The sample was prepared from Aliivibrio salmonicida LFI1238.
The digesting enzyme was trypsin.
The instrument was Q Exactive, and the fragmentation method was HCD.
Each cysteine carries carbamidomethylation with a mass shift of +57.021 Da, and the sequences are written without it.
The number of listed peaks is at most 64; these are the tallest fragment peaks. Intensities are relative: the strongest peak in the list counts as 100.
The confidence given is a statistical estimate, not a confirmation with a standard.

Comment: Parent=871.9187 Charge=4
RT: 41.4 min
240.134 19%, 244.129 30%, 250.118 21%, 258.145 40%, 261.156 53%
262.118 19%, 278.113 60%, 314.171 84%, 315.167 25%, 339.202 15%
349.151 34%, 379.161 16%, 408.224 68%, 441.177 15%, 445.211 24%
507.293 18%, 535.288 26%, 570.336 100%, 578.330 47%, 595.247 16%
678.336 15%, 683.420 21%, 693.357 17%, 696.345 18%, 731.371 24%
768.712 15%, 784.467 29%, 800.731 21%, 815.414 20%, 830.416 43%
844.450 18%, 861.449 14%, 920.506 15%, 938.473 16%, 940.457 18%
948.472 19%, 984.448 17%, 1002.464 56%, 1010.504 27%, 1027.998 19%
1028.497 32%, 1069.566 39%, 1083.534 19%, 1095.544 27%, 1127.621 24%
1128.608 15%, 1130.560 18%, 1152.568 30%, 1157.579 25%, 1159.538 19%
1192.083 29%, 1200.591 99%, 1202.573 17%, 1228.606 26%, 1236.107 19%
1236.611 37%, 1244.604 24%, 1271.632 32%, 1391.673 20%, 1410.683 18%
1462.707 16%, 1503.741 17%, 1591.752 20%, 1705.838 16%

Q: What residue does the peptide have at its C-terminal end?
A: Residue: lysine (K).

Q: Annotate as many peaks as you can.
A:
  261.156 y2
  408.224 y3
  507.293 y4
  578.330 y5
  693.357 y6
  830.416 y7
  1002.464 y9
  1130.560 y10
  1244.604 y11
  1391.673 y12
  696.345 y12^2+
  1462.707 y13
  1591.752 y14
  1083.534 y19^2+
  1200.591 y21^2+
  800.731 y21^3+
  1236.107 y22^2+
  1271.632 y23^2+
  940.457 y25^3+
  1028.497 y27^3+
  258.145 b3
  315.167 b4
  244.129 y2-NH3
  984.448 y9-H2O
  1192.083 y21-NH3^2+
  240.134 b3-H2O
  250.118 internal-YN-CO
  262.118 internal-FN
  278.113 internal-YN
  314.171 internal-IEA
  349.151 internal-NYA
  379.161 internal-TYN
  441.177 internal-YNY
  1236.611 y22^2+ isotope

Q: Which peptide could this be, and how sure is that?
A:
* SAVGSTYNYAAPHFNSIIEAFNKGDHDAVFNK (prob. 0.99)